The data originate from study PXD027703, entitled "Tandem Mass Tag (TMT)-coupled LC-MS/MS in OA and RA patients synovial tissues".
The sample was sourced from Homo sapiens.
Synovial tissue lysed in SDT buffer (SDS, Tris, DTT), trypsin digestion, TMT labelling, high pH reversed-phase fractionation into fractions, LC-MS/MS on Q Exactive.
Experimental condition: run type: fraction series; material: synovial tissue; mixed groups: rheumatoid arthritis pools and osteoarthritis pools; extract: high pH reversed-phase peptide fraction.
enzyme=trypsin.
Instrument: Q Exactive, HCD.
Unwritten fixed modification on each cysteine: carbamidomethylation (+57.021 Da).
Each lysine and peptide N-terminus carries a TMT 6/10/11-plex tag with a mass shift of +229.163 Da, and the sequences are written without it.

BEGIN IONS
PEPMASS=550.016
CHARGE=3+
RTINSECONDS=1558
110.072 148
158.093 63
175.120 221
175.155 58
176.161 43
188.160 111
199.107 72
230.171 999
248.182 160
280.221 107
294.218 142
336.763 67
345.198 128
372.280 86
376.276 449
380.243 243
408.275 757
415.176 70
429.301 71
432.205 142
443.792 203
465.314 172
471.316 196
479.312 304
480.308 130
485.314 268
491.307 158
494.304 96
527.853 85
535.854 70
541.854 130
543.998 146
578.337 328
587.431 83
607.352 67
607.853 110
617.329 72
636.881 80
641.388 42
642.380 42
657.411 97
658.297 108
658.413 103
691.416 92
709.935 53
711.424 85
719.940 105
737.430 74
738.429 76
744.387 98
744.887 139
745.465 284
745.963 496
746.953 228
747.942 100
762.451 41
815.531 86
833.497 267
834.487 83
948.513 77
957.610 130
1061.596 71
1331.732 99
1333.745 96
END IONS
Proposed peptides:
#1 KIDAAISDK - 0.99
PTMs: only the fixed ones; Chemical formula: C65[13C]12H133N14[15N]3O21; Monoisotopic mass: 1647.0176 Da; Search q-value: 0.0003; Protein's organism: Homo sapiens; Order not fixed by the main ion series: none
Interpreted peaks: 230.171: cleaved tag; 408.275: b3++; 376.276: y1+; 578.337: y3+; 479.312: b5++; 833.497: y6+; 443.792: b4++; 491.307: y2+; 294.218: b1++; 957.610: b5+; 691.416: y4+; 815.531: b3+; 587.431: b1+; 636.881: b8++; 948.513: y7+; 1061.596: y8+; 535.854: b6++; 762.451: y5+